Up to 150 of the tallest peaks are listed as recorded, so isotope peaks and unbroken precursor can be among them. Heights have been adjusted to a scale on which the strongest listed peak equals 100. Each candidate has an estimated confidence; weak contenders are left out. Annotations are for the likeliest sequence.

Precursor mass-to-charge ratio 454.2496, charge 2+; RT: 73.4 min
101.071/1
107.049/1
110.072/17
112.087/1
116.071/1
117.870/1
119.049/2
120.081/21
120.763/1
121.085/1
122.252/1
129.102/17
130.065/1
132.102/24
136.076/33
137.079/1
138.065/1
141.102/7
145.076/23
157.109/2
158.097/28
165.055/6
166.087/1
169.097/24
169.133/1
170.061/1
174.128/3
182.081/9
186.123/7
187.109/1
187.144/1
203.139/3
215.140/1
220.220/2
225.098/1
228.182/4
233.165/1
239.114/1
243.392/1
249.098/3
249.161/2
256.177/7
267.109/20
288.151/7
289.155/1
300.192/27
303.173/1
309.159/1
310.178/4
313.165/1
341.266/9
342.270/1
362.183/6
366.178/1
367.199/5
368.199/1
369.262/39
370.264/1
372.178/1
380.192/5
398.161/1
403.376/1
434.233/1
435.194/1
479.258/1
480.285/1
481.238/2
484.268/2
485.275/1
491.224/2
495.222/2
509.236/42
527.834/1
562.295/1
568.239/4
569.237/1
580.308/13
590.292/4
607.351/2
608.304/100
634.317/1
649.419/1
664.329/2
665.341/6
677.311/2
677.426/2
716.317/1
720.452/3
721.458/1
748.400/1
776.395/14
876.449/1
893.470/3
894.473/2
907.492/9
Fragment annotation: 110.072 imm. H; 132.102 y1; 141.102 internal PA-CO; 169.097 internal PA; 203.139 y2; 239.114 a2; 249.098 b2-H2O; 267.109 b2; 300.192 y3; 362.183 b3-H2O; 372.178 internal ELE; 380.192 b3; 481.238 a4; 491.224 b4-H2O; 509.236 b4; 580.308 a5; 590.292 b5-H2O; 608.304 b5; 748.400 a7; 776.395 b7; 907.492 prec
Rank 1: HELEVPAL
Conf.: secure, 99%
Competing matches: -
Modifications: none | Chemical formula: C41H66N10O13 | Monoisotopic mass: 906.4811 Da | Mass error: +3.9 ppm | Backbone bonds with an ion: 6 of 7 | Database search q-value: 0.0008 | Protein match: Peroxisomal ATPase PEX6 (PEX6, Q13608) | Species: Homo sapiens | Precursor neutral mass: 906.485 Da

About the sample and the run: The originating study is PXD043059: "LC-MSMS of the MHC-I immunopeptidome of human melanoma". Taxonomy: Homo sapiens. Sample conditions: extract: MHC class I immunoprecipitated peptides. Take into account that no protease digestion was applied to these peptides. Mass spectrometer: orbitrap.